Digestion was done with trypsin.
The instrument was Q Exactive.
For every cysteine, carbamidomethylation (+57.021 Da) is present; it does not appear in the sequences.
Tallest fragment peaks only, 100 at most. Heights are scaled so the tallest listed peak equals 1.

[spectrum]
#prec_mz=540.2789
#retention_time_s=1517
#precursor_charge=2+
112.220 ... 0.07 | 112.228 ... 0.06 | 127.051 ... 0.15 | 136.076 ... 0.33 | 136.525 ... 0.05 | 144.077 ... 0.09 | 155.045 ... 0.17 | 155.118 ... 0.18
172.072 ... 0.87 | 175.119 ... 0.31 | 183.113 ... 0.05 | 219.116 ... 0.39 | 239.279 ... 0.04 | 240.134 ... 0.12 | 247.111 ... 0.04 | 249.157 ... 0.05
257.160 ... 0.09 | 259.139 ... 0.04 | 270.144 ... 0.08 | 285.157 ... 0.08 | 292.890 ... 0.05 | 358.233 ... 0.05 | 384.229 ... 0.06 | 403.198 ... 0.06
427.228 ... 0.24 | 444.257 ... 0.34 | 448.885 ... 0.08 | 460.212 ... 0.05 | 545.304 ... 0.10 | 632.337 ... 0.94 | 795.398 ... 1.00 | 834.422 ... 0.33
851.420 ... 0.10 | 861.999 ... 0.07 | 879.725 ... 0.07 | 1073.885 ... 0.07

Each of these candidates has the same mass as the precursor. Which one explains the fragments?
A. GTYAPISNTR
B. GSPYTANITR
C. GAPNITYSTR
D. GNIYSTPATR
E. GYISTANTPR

Candidate D. Matched b and y ions per candidate: 1 for A, 1 for B, 1 for C, 7 for D and 1 for E.

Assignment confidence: very high, 99%
Interpreted peaks: 136.076: immonium Y | 144.077: a2 | 155.045: b2-NH3 | 172.072: b2 | 175.119: y1 | 257.160: a3 | 259.139: y2-NH3 | 270.144: TPA internal | 285.157: b3 | 427.228: y4-NH3 | 444.257: y4 | 545.304: y5 | 632.337: y6 | 795.398: y7